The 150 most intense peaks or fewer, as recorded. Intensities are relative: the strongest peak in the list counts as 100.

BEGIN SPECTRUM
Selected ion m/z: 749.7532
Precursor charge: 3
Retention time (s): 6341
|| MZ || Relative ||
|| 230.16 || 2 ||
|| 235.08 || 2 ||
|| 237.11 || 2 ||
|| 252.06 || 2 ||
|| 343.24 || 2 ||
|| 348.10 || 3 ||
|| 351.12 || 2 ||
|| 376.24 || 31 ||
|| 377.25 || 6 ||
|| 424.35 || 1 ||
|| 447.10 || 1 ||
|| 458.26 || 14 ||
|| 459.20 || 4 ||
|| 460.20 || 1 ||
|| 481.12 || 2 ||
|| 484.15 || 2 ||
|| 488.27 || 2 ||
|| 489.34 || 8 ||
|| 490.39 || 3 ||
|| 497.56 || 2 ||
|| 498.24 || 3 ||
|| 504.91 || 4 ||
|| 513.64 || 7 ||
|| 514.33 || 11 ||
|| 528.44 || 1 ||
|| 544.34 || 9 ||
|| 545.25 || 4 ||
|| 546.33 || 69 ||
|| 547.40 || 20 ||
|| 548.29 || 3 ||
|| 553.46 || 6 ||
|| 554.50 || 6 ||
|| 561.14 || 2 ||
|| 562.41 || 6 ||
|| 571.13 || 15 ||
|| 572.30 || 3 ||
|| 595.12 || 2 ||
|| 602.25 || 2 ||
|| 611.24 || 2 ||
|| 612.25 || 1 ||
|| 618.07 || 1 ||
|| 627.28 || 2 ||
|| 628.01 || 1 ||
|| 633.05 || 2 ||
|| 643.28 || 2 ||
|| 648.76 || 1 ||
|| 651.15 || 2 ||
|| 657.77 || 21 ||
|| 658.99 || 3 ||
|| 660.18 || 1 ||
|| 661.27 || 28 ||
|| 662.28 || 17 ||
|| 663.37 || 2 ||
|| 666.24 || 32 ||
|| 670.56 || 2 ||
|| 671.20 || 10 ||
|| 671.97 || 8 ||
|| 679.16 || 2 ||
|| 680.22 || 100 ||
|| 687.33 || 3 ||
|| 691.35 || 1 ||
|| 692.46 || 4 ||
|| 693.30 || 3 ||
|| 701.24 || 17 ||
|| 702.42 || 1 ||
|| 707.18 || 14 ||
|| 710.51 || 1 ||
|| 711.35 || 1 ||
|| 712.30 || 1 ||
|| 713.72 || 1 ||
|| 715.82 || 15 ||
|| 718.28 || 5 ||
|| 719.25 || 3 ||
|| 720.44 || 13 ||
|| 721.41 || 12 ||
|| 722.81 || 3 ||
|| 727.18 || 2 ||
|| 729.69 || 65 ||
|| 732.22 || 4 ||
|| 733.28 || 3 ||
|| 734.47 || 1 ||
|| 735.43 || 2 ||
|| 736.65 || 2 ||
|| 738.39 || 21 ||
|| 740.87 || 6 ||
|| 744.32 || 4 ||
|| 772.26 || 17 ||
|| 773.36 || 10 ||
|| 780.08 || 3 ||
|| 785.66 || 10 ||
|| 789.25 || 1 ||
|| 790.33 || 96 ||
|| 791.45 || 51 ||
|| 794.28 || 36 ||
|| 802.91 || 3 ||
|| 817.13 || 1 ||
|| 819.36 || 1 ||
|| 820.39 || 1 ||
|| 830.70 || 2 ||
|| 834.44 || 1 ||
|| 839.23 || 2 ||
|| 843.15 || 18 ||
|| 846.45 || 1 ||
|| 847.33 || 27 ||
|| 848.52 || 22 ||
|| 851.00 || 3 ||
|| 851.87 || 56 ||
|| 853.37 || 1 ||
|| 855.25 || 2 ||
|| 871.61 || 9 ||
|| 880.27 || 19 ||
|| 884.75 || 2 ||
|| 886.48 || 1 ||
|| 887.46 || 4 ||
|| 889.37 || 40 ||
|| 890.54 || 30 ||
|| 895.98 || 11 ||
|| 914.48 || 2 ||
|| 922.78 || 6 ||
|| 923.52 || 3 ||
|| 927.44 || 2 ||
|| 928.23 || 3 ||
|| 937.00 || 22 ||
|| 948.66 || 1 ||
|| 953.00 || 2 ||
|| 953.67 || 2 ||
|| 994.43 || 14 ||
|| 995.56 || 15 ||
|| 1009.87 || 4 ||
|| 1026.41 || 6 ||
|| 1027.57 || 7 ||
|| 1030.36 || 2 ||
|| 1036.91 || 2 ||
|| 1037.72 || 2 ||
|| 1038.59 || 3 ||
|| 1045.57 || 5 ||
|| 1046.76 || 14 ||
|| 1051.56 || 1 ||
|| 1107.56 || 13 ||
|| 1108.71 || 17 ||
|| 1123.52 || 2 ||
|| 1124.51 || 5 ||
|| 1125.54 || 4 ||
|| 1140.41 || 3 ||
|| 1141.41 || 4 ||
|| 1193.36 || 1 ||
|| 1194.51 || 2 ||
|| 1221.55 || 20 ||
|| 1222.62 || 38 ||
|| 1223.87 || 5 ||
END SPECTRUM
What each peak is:
y1 +K[+229.1629]: 376.24
y2 +L: 489.34
y3 +G: 546.33
y4 +D: 661.27
y5 +E: 790.33
y6 +V: 889.37
y7 +H: 1026.41
y7²⁺: 513.64
y10²⁺ +FLN: 701.24
y13²⁺ +IFE: 895.98
b1 +[+229.1629]-L: 343.24
b2 +D: 458.26
b4 +IF: 718.28
b5 +E: 847.33
b6 +F: 994.43
b7 +L: 1107.56
b8 +N: 1221.55
b9²⁺ +H: 680.22
b10²⁺ +V: 729.69
b11²⁺ +E: 794.28
b12²⁺ +D: 851.87
b13²⁺ +G: 880.27
y5-H2O: 772.26
b10-H2O²⁺: 720.44
b3 or y8²⁺: 571.13
y1 13C: 377.25
b2 13C: 459.20
y2 13C: 490.39
y3 13C: 547.40
y5 13C: 791.45
y6 13C: 890.54
Top hit: [+229.1629]-LDIFEFLNHVEDGLK[+229.1629]
Match confidence: 99%
Molecular formula: C99[13C]8H165N21[15N]2O29; Theoretical neutral mass: 2246.2353 Da; Share of listed intensity explained: 59%; Cleavages seen: 13 of 14; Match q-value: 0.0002; Order taken from the database: I3-F4

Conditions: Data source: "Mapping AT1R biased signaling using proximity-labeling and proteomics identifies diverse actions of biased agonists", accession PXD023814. Sample source (organism): Homo sapiens. Sample conditions: material: cells (streptavidin-enriched proximity-labeled proteins); genotype: doxycycline-inducible AT1R-APEX overexpression; extract: biotin-streptavidin enrichment; method: TMT multiplexed labeling, Orbitrap. Proteolysis: trypsin. Fragmentation: CID. The fragment scans are low resolution (about ±0.5 m/z).